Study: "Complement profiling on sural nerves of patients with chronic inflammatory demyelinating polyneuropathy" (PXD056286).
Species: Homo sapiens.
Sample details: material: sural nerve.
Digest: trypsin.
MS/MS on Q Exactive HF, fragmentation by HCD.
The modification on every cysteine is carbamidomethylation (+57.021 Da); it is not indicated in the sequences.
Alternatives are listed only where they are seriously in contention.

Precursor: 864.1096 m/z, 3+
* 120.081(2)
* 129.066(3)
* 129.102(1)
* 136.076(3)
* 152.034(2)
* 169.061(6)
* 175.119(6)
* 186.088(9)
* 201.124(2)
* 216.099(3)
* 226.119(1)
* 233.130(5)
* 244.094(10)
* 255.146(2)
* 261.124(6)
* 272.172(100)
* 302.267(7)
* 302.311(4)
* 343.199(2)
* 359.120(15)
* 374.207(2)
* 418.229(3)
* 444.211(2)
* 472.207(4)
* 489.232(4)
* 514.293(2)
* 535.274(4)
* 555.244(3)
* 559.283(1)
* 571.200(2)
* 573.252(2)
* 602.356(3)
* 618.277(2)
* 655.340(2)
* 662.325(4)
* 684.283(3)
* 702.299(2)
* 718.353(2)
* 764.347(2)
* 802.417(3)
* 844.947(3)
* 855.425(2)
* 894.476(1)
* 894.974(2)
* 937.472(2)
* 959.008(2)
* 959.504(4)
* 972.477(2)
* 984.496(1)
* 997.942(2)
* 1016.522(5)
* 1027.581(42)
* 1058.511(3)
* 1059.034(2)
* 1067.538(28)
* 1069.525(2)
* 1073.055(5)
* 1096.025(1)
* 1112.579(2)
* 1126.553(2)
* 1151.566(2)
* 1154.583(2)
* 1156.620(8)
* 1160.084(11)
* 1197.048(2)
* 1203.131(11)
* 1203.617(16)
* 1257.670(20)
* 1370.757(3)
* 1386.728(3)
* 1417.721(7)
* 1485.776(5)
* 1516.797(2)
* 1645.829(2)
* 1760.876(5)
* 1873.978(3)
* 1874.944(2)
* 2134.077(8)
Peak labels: 175.119 is y1 +R; 272.172 is y2 +P; 844.947 is y14++; 894.476 is y15++ +V; 959.008 is y16++ +E; 1016.522 is y17++ +D; 1073.055 is y18++ +I; 1154.583 is y19++ +Y; 1203.131 is y20++ +P; 802.417 is y20+++; 186.088 is b2 +GQ; 559.283 is b5 +PYI; 1160.084 is b20++; 169.061 is b2-NH3; 1151.566 is b20-NH3++; 255.146 is a3; 374.207 is PYI internal; 489.232 is PYID internal; 618.277 is PYIDE internal; 120.081 is immonium F; 136.076 is immonium Y; 894.974 is y15++ isotope; 959.504 is y16++ isotope
Rank 1: GQPYIDEVGTFKERIQWVGDPR
Match confidence: high
Mods: none
Elemental formula: C117H176N32O35
Bond coverage: 9 of 21
Measured neutral mass: 2589.307 Da
Order not shown by the fragments: G1-Q2, G9-D20
Likely interfering peptide: NEDITEPQSILAAAEK (2+, m/z 864.94): 244.094 is b2; 359.120 is b3; 418.229 is y4; 472.207 is b4; 573.252 is b5; 602.356 is y6; 702.299 is b6; 1027.581 is y10; 1156.620 is y11; 1257.670 is y12; 1370.757 is y13; 1485.776 is y14